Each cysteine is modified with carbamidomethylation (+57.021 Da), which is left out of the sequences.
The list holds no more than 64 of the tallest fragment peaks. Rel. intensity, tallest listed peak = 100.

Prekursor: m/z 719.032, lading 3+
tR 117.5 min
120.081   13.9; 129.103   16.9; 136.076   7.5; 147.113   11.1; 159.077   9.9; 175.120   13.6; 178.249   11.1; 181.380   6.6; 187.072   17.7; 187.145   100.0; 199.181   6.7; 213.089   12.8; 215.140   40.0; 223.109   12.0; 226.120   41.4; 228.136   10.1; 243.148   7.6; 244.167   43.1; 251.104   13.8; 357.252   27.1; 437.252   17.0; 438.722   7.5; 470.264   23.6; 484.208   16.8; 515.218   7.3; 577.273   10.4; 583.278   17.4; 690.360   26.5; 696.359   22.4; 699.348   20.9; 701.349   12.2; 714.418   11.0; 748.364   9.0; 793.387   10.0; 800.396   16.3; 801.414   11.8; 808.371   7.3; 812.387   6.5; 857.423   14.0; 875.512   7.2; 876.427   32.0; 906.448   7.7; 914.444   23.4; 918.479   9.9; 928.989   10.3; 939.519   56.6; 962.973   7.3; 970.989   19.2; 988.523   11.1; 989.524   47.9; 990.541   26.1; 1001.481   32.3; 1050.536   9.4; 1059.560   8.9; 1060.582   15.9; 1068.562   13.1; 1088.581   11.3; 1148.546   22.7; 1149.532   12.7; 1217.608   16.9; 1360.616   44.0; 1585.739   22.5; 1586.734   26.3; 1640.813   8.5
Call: TLLNKPQPDFSNTFDYVR
Confidence: 99%
Close rivals: n/a
Molecular formula: C98H147N25O30 | Theoretical neutral mass: 2154.0746 Da | Explained intensity: 46% | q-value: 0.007 | Taxon: Caenorhabditis elegans | Neutral mass: 2154.074 Da | Peptide ends: one end was not made by the enzyme | Residues whose order the peaks leave open: T1-L2, L3-N4, P6-Q7, P8-D9, F14-D15, Y16-V17
Peak identities: 120.081 = F immonium; 136.076 = Y immonium; 175.120 = y(1); 187.145 = a(2); 213.089 = PD internal; 215.140 = b(2); 226.120 = PQ internal; 228.136 = LN internal; 243.148 = NK internal; 437.252 = y(3); 699.348 = y(5); 793.387 = y(13)++; 800.396 = y(6); 857.423 = y(14)++; 875.512 = b(8)-NH3; 914.444 = y(7); 970.989 = y(16)++; 990.541 = b(9)-NH3; 1001.481 = y(8); 1148.546 = y(9); 1360.616 = y(11); 1585.739 = y(13); 1586.734 = y(13) iso1

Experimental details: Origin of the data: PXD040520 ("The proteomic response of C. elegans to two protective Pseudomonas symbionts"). The sample originates from Caenorhabditis elegans. The study asks how two protective Pseudomonas isolates from the natural C. elegans microbiota change the host proteome. Wild-type worms were raised on peptone-free medium plates with lawns of P. lurida MYb11, P. fluorescens MYb115 or the control E. coli OP50, and were harvested as young adults, with four biological replicates per diet. The sample: material: whole body; genotype: wild type; treatment: Pseudomonas lurida MYb11; time: 12 h post L4 (young adult); medium: peptone-free medium plates. The digestion used trypsin. Spectra from Orbitrap Fusion Lumos, fragmentation method HCD.